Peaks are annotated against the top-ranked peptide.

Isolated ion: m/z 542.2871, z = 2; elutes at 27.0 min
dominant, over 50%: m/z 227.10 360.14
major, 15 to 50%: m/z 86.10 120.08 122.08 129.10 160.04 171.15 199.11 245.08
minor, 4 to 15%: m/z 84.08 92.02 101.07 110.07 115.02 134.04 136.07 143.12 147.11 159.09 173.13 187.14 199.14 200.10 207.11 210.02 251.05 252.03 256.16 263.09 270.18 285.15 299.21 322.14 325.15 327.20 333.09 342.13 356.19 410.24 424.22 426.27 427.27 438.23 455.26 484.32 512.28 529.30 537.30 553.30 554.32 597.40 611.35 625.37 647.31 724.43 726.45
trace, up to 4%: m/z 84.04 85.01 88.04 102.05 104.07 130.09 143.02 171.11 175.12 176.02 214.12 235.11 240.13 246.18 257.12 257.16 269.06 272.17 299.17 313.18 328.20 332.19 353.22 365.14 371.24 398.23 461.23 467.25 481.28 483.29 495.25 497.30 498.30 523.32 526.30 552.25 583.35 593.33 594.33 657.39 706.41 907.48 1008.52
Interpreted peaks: Imm-E-H2O (84.04); Imm-L/I (86.10); Imm-D (88.04); Imm-Q (101.07); Imm-E (102.05); y1 (134.04); a2 (171.15); b2 (199.14); int. GVG (214.12); y2-H2O (245.08); int. AQG (257.12); y2 (263.09); b3 (270.18); int. QGV (285.15); int. VAQ (299.17); int. GVGI (327.20); y3-H2O (342.13); int. VAQG (356.19); y3 (360.14); b4 (398.23); a5 (427.27); b5-NH3 (438.23); b5 (455.26); b6-NH3 (537.30); b6 (554.32); a7 (583.35); b7-H2O (593.33); b7-NH3 (594.33); b7 (611.35); b8-H2O (706.41); b8 (724.43)
Hits:
1. VVAQGVGIPED | almost certain, 99%
Formula: C47H78N12O17
Calculated mass: 1082.5608 Da
Intensity explained: 41%
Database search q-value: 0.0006
Source protein: Protein AMBP (AMBP, P02760)
Organism: Homo sapiens
Termini: one end was not made by the enzyme

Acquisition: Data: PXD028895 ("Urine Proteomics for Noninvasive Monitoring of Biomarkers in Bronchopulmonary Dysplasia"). Origin (species): Homo sapiens. Recorded for this sample: material: urine; time: within 72 hours of birth; extract: MStern Blotting tryptic digest. Digest: trypsin. Data were collected with HCD fragmentation on Q Exactive.